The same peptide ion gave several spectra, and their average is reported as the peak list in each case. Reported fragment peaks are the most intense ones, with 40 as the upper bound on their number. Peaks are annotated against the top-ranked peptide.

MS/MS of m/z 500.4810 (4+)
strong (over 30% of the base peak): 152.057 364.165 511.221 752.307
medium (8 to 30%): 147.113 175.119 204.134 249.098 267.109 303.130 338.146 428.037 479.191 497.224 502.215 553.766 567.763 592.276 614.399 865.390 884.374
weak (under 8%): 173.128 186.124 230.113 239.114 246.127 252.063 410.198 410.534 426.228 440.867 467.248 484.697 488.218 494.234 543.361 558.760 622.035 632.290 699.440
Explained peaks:
147.113	y1
186.124	y2-H2O
204.134	y2
230.113	b2
239.114	b4-H2O(2+)
364.165	y3
479.191	y4
511.221	b8(2+)
558.760	b9-H2O(2+)
567.763	b9(2+)
592.276	y5
632.290	b5
752.307	y6
865.390	y7
884.374	b7
Sequences that fit:
* TQQHHHDHLIC[Carbamidomethyl]LDC[Carbamidomethyl]GK, 99%
PTMs: carbamidomethylation on C11 and carbamidomethylation on C14
Calculated mass: 1997.8948 Da
Intensity explained: 42%
Bond coverage: 11 of 15
Protein match: Ferric uptake regulation protein (fur, P0A9A9)
Position in protein: 83-98
Order not shown by the fragments: T1-Q2, Q3-H5, H6-D7

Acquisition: Taxon: Escherichia coli. Note that fragmentation was by HCD.